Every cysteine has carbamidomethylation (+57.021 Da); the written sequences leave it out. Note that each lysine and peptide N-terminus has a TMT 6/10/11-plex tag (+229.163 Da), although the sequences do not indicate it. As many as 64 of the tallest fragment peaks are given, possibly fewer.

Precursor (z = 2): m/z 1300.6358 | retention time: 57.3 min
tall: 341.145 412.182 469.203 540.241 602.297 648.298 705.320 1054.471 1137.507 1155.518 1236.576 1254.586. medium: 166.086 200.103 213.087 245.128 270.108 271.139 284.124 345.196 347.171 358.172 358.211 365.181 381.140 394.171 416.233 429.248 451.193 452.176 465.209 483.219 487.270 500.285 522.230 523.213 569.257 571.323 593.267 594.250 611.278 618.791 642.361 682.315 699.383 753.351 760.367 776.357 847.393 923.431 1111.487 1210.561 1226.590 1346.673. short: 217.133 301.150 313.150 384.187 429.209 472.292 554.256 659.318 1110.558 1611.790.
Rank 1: DAADGTYMTVPFLAAAAGPDAQAF
Estimated confidence: 99%
PTMs: only the fixed ones; Elemental formula: C114[13C]4H175N26[15N]O37S; Calculated mass: 2599.2467 Da; Observed mass: 2599.257 Da; Cleavage: one end was not made by the enzyme; Stretches of unproven order: P11-L13, P19-A21, Q22-A23
Ions assigned:
166.086 → y1
200.103 → internal-AQ
213.087 → internal-PD
217.133 → internal-PF-CO
245.128 → internal-PF
270.108 → internal-GPD
271.139 → internal-AQA
284.124 → internal-PDA
341.145 → internal-AGPD
345.196 → b1
347.171 → y3-H2O
358.211 → internal-PFL
365.181 → y3
412.182 → internal-PDAQ
416.233 → b2
429.248 → internal-PFLA
483.219 → internal-PDAQA
487.270 → b3
500.285 → internal-PFLAA
571.323 → internal-PFLAAA
602.297 → b4
648.298 → y6
659.318 → b5
705.320 → y7
760.367 → b6
776.357 → y8
847.393 → y9
923.431 → b7
1054.471 → b8
1137.507 → b9-H2O
1155.518 → b9
1226.590 → a10
1236.576 → b10-H2O
1254.586 → b10
1346.673 → y14
1611.790 → b13

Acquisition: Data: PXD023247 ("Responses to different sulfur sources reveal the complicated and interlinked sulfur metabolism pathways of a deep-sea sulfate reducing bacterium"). The sample was obtained from Oceanidesulfovibrio marinus. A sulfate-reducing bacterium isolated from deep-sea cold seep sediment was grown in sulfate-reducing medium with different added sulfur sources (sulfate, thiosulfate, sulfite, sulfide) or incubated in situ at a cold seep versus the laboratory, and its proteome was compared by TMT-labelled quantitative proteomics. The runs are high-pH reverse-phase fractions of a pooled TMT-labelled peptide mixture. Experimental condition: run type: fraction series; strain: CS1; material: cells. Enzyme: trypsin. Instrument: Q Exactive Plus; fragmentation: HCD.